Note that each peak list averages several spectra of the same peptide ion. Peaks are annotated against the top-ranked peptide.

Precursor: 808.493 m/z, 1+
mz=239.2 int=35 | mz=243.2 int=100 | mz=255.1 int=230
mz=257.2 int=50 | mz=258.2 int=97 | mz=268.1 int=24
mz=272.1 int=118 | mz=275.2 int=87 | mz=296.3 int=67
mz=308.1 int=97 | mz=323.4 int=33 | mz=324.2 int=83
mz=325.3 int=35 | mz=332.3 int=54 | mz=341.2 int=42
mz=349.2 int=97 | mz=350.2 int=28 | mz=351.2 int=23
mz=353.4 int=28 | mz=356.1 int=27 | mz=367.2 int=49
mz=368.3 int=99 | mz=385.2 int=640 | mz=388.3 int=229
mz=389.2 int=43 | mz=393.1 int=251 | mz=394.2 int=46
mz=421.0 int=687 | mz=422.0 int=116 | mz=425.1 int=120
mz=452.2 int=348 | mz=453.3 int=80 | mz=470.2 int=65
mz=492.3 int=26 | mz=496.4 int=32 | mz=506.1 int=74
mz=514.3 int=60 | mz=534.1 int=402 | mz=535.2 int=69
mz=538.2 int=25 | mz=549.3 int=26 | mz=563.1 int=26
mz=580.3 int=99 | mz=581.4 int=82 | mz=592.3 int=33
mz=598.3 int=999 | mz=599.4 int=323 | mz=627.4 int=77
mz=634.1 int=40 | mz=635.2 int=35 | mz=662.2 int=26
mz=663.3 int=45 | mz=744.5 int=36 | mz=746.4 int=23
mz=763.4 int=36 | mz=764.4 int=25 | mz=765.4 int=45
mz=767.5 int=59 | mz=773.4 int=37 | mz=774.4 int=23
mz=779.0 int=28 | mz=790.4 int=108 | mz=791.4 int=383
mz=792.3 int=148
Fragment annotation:
- y_5, 598.3
- b_4, 421.0
- b_5, 534.1
- prec-NH3, 791.4
- y_5 M+1, 599.4
- a_4, 393.1
- y_3, 388.3
- b_4 M+1, 422.0
- prec-H2O, 790.4
- b_3, 308.1
- y_2, 275.2
- b_5 M+1, 535.2
- y_3 M+1, 389.2
Suggested sequence: Q(pyro)VPILQK [almost certain]
PTMs: cyclisation to pyroglutamate on Q1
Monoisotopic mass: 807.4854 Da
Explained intensity: 50%
Bonds covered: 4 of 6
Protein match: Glutaredoxin 2 (grxB, P0AC59)
Species: Escherichia coli

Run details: Source organism: Escherichia coli. Note that fragmentation was by CID. The fragment scans are low resolution (about ±0.5 m/z).